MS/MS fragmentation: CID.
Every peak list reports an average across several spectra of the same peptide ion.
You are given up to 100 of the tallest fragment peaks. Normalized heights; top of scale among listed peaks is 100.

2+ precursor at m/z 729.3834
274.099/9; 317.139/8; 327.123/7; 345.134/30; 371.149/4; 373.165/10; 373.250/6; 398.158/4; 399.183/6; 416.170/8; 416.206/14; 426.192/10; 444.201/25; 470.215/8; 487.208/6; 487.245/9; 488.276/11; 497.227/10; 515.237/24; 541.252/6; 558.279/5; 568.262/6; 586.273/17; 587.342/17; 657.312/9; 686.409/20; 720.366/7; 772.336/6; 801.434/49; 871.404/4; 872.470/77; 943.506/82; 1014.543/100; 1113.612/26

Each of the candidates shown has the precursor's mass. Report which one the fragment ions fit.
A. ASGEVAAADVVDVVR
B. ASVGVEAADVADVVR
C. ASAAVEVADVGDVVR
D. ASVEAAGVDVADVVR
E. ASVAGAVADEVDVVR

Option: A; peptide: ASGEVAAADVVDVVR. Count the b and y ions that match: 16 for A, 2 for B, 2 for C, 4 for D and 5 for E.

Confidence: almost certain, 99%
Peak identities:
  373.250 y3
  488.276 y4
  587.342 y5
  686.409 y6
  801.434 y7
  872.470 y8
  943.506 y9
  1014.543 y10
  1113.612 y11
  345.134 b4
  444.201 b5
  515.237 b6
  586.273 b7
  657.312 b8
  772.336 b9
  871.404 b10
  327.123 b4-H2O
  426.192 b5-H2O
  497.227 b6-H2O
  568.262 b7-H2O
  317.139 a4
  416.206 a5
  487.245 a6
  558.279 a7
  720.366 p-H2O²⁺
  274.099 internal SGE
  373.165 internal SGEV